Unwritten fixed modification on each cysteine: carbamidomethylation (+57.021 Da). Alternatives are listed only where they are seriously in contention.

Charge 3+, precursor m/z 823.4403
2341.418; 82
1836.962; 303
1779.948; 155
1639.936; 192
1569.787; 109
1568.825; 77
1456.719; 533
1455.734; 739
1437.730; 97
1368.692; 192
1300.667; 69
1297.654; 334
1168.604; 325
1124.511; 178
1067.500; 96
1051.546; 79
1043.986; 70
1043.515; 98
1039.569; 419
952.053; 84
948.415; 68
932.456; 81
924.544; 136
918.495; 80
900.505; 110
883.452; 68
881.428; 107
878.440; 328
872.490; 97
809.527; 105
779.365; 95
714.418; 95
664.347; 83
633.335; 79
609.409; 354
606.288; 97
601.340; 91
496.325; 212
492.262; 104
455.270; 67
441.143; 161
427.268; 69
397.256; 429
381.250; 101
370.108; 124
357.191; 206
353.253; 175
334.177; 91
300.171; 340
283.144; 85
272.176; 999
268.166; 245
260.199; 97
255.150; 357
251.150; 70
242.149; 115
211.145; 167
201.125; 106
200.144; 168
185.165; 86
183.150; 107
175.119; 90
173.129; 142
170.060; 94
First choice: WLGYLGPLISAEEDDTVIVHLK
Assignment confidence: very high
Chemical formula: C115H178N26O34; Precursor error: -0.3 ppm; Intensity explained: 56%; Cleavages seen: 15 of 21; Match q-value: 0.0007; Precursor neutral mass: 2467.299 Da
Marked peaks:
ion	m/z
int. IS-CO	173.129
int. PL-CO	183.150
int. IS	201.125
int. PL	211.145
int. HL	251.150
y2	260.199
int. LGP	268.166
a2	272.176
b2	300.171
int. LGY	334.177
b3	357.191
int. LGPL	381.250
y3	397.256
y4	496.325
y5	609.409
b5	633.335
y7	809.527
b8	900.505
y17++	918.495
y8	924.544
y9	1039.569
y10	1168.604
y11	1297.654
y12	1368.692
y13-H2O	1437.730
y13	1455.734
y14	1568.825

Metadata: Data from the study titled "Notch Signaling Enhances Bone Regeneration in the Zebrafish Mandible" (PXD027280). Species: Danio rerio. Enzymatic digestion was performed using trypsin. For these measurements the instrument was Q Exactive HF. Note that fragments of known charge are reported as if singly charged.